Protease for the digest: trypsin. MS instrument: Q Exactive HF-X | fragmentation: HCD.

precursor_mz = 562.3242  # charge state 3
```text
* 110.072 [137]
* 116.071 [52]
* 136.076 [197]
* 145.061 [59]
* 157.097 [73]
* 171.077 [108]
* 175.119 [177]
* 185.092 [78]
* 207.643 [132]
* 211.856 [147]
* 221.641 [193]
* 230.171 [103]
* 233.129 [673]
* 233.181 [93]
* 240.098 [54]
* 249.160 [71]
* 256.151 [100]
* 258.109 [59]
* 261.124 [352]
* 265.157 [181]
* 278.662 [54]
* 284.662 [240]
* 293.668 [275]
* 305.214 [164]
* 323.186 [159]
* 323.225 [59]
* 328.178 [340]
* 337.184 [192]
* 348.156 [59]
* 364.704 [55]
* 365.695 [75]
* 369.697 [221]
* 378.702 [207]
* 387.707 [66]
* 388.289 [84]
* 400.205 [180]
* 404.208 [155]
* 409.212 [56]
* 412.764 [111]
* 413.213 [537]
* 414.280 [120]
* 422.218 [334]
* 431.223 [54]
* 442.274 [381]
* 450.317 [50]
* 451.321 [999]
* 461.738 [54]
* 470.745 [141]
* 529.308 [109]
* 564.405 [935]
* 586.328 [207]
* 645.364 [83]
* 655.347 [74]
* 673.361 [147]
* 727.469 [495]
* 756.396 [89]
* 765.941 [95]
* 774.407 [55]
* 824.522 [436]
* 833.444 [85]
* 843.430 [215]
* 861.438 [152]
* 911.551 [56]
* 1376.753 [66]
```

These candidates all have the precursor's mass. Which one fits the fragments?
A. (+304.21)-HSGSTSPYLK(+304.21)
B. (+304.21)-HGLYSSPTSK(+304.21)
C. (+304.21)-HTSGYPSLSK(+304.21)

Option A, (+304.21)-HSGSTSPYLK(+304.21).

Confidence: 0.99
Ion assignments: y1 = 451.321, y2 = 564.405, int PY-CO = 233.129, y3 = 727.469, y4 = 824.522, b1 = 442.274, int PY = 261.124, b4-H2O++ = 328.178, b6-H2O++ = 422.218, b3++ = 293.668, b3-H2O++ = 284.662, b6-H2O = 843.430, b3 = 586.328, b5-H2O++ = 378.702, imm Y = 136.076, b1++ = 221.641, b4++ = 337.184, b2++ = 265.157, intact tag = 305.214, b6 = 861.438, b4 = 673.361, b7-H2O++ = 470.745, imm H = 110.072, a1 = 414.280, y4++ = 412.764, b2 = 529.308, b2-H2O++ = 256.151, b5-H2O = 756.396, a6 = 833.444, a4 = 645.364, int SP = 185.092, b4-H2O = 655.347, int SP-CO = 157.097, b5++ = 387.707, int SG = 145.061, int SPY = 348.156, y5 = 911.551, b5 = 774.407, b6++ = 431.223